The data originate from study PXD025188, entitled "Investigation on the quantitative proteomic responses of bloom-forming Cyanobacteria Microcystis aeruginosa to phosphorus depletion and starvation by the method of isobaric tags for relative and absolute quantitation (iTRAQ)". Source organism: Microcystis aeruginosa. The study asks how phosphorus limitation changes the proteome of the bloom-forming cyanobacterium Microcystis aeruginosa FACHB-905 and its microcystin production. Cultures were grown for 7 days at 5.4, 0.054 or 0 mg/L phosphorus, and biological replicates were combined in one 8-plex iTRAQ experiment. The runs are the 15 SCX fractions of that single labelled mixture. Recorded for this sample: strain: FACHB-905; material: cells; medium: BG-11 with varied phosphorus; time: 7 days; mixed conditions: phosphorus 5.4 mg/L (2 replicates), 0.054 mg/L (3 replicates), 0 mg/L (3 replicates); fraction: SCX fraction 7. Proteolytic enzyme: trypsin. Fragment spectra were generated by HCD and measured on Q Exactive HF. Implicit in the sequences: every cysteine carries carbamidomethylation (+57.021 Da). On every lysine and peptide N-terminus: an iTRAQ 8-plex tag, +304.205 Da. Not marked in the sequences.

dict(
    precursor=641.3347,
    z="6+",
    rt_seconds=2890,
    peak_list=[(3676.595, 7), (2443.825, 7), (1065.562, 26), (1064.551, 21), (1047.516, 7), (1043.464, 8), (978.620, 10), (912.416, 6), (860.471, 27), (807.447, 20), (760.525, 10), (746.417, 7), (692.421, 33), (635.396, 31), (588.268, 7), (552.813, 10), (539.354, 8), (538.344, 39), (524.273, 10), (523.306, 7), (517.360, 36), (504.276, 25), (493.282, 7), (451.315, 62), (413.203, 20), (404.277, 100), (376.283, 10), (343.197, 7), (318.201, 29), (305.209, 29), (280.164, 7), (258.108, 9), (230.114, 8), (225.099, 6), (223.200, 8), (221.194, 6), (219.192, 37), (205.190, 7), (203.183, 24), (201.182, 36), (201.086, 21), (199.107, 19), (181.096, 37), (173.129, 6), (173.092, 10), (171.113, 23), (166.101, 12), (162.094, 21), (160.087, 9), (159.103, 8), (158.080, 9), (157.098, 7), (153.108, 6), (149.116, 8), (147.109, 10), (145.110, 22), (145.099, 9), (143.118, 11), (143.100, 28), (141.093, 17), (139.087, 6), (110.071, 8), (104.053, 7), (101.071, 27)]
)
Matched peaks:
mz,ion
451.315,y1
538.344,y2
635.396,y3
318.201,y3++
692.421,y4
807.447,y5
504.276,y7++
552.813,y8++
404.277,b1
517.360,b2
746.417,b4
860.471,b5
1064.551,b7
1047.516,b7-NH3
376.283,a1
258.108,int. AEG
101.071,immonium Q
104.053,immonium M
110.071,immonium H
305.209,tag ion
1065.562,b7 isotope
Candidate sequences:
1. VINDNFGLAEGLMTTVHSMTATQPTVDGPSK isolated at M+3 [85%]
Modifications: only the fixed ones
Elemental formula: C152[13C]14H271N43[15N]2O54S2
Source protein: Glyceraldehyde-3-phosphate dehydrogenase (MAE_34890, B0JMM6)
Protein positions: 166-196
Species: Microcystis aeruginosa
Measured neutral mass: 3841.965 Da (M+3 peak)
Order taken from the database: N3-D4, F6-G7, L8-Q23, T25-V26